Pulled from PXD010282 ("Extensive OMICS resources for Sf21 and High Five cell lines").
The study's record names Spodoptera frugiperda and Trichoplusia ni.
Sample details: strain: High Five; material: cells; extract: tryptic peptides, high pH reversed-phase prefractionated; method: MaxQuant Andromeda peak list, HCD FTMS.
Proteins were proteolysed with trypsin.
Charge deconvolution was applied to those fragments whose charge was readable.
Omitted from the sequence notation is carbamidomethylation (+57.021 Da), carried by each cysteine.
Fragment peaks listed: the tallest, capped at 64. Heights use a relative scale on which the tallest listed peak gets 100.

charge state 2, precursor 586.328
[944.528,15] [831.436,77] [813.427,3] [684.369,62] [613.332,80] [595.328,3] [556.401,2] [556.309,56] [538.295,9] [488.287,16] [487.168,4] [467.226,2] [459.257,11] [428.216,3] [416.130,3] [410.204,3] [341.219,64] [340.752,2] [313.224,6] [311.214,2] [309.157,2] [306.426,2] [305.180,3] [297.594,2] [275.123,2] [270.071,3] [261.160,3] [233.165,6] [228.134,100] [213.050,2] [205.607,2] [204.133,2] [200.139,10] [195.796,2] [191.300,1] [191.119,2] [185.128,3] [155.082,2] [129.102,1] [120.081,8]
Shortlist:
#1 [Carbamyl]-ALLFAGPPGTGK: 90%
Elemental formula: C54H86N14O15 | Calculated mass: 1170.6397 Da | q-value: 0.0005 | Protein's organism: Trichoplusia ni | Precursor neutral mass: 1170.641 Da | Stretches of unproven order: A1-L2, P8-G9, G11-K12
Marked peaks: 120.081 = immonium F | 129.102 = y1-H2O | 155.082 = internal GP | 200.139 = a2 | 204.133 = y2 | 228.134 = b2 | 233.165 = internal LF-CO | 261.160 = internal LF | 305.180 = y3 | 309.157 = internal GPPG | 313.224 = a3 | 341.219 = b3 | 410.204 = internal PPGTG | 459.257 = y5 | 488.287 = b4 | 538.295 = y6-H2O | 556.309 = y6 | 613.332 = y7 | 684.369 = y8 | 813.427 = y9-H2O | 831.436 = y9 | 944.528 = y10